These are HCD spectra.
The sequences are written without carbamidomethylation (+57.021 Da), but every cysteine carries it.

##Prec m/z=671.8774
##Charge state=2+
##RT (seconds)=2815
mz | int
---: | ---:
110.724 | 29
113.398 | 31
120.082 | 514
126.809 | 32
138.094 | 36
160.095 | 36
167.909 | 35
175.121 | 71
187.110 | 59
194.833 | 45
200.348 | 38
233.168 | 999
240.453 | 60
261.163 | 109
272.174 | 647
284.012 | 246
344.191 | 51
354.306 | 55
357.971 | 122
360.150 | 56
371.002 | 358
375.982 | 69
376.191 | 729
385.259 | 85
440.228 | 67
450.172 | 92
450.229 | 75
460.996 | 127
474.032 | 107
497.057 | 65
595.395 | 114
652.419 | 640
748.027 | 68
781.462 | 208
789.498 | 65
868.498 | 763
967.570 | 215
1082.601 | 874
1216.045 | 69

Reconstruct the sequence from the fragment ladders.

In neutral form, the 2+ precursor at m/z 671.8774 has a mass of 1341.740 Da.

From a start of water plus a proton (19.018), the y ions read from the C-terminal end:
y1 175.121: +156.103 = R
y2 272.174: +97.053 = P
y3 385.259: +113.085 = L/I
y5 595.395: +210.136 = a gap that may be L/I + P (this step gives no order)
y6 652.419: +57.024 = G
y7 781.462: +129.043 = E
y8 868.498: +87.036 = S
y9 967.570: +99.072 = V
y10 1082.601: +115.031 = D
From the final y ion to the full peptide (MH+): 260.15 = a gap that may be F + L/I (this step gives no order)

b series, N-terminal end first, starting from the mass of a proton (1.007):
b2 261.163: +260.156 = a gap that may be F + L/I (this step gives no order)
b3 376.191: +115.028 = D

These singly charged ions give only part of the sequence: (260.156 Da)DVSEG(210.136 Da)LPR. Each L may be isoleucine.

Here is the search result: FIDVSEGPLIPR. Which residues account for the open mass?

260.156: FI, 260.152 by calculation
210.136: PL, 210.137 by calculation
Total: 1341.729 Da calculated, 1341.740 Da from the precursor.

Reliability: almost certain
Fragment assignments: 233.168 a2, 1082.601 y10, 868.498 y8, 376.191 b3, 272.174 y2, 652.419 y6, 120.082 immonium F, 967.570 y9, 781.462 y7, 595.395 y5, 261.163 b2, 385.259 y3, 175.121 y1, 187.110 internal VS